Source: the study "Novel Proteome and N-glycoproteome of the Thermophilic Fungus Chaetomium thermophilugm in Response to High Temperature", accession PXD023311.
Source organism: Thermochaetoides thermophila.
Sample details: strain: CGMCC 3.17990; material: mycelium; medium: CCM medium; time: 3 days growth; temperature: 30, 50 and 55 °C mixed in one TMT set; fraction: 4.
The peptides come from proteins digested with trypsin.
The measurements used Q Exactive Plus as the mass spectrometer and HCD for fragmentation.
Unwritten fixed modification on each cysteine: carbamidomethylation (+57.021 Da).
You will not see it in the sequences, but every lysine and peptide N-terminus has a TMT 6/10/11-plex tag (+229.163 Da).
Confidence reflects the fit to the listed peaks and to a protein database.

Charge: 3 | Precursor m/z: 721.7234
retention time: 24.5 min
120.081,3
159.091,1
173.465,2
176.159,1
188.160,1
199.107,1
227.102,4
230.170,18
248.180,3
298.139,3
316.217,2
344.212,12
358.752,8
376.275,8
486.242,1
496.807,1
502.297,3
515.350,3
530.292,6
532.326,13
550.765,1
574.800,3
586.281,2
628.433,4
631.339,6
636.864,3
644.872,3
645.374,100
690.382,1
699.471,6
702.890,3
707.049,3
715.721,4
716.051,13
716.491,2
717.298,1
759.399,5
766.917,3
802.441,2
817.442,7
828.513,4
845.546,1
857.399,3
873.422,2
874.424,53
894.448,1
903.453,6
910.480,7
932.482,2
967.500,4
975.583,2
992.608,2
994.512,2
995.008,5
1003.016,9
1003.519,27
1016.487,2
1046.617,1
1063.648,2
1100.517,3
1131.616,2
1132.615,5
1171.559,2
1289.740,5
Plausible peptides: {"NWTQDPEAFEALRK": 0.99}
Mods: only the fixed ones; Elemental formula: C92[13C]8H153N23[15N]2O28; Monoisotopic mass: 2162.1526 Da; Backbone bonds with an ion: 10 of 13; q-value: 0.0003; Protein match: Mitochondrial protein import protein mas5-like protein (CTHT_0067190, G0SGQ5); Protein positions: 347-360; Neutral mass: 2162.148 Da; Order not fixed by the main ion series: P6-E7, A11-R13
Assigned peaks:
120.08 → immonium F
159.09 → immonium W
199.11 → int(PE-28)
227.10 → int(PE)
230.17 → cleaved tag
298.14 → int(PEA)
316.22 → a1
344.21 → b1
358.75 → y4^2
376.28 → y1
496.81 → y6^2
502.30 → a2
515.35 → y2-17
530.29 → b2
532.33 → y7^2
628.43 → y3-17
631.34 → b3
636.86 → y9-17^2
645.37 → y9^2
699.47 → y4-17
702.89 → y10^2
715.72 → p-18^3
716.05 → p-17^3
716.49 → y4
759.40 → b4
766.92 → y11^2
817.44 → y12^2
828.51 → y5-17
845.55 → y5
857.40 → b5-17
874.42 → b5
894.45 → b13^2
910.48 → y13^2
975.58 → y6-17
992.61 → y6
1046.62 → y7-17
1063.65 → y7
1100.52 → b7
1171.56 → b8
1289.74 → y9